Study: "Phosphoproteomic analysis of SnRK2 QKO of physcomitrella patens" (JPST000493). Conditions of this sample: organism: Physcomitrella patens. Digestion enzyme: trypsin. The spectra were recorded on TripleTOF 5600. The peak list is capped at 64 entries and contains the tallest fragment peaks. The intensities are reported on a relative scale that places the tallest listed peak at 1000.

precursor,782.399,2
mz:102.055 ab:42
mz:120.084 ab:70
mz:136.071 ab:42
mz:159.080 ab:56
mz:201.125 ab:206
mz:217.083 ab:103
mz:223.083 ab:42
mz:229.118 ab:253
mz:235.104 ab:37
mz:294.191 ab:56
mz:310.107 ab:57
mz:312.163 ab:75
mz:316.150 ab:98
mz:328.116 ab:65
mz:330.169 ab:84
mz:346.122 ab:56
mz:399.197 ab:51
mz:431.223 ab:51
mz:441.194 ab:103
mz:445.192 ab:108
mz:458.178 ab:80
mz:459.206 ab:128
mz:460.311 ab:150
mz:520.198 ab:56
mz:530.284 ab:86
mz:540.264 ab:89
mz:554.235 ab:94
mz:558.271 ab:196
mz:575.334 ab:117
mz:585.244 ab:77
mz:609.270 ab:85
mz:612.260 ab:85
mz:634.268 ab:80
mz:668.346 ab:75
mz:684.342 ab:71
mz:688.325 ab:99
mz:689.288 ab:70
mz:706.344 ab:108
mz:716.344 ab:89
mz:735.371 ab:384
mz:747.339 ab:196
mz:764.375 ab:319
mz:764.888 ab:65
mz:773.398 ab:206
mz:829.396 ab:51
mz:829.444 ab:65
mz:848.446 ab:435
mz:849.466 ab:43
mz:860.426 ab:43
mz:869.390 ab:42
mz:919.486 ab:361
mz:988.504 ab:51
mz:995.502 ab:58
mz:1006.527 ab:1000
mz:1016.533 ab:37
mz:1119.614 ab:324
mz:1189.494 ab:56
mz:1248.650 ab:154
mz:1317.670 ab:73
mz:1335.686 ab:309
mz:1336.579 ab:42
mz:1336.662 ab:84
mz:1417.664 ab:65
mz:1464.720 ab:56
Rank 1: VESELSAIC(cam)DSILK
Confidence: 99%
Mods: carbamidomethylation on C9
Bond coverage: 11 of 13
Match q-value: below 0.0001
Neutral mass: 1562.783 Da
Order not shown by the fragments: S11-L13
Fragment annotation:
m/z 1006.53: y9
m/z 848.45: y7
m/z 735.37: y6
m/z 919.49: y8
m/z 1119.61: y10
m/z 1335.69: y12
m/z 229.12: b2
m/z 773.40: prec-H2O 2+
m/z 201.13: a2
m/z 558.27: b5
m/z 1248.65: y11
m/z 460.31: y4
m/z 459.21: ESEL internal
m/z 575.33: y5
m/z 445.19: b4
m/z 217.08: ES internal
m/z 316.15: b3
m/z 540.26: b5-H2O
m/z 716.34: b7
m/z 530.28: a5
m/z 668.35: y12 2+
m/z 1317.67: y12-H2O
m/z 328.12: ESE-H2O internal
m/z 829.44: b8
m/z 1417.66: b13
m/z 346.12: ESE internal
m/z 1464.72: y13
m/z 988.50: y9-H2O
m/z 102.06: Imm-E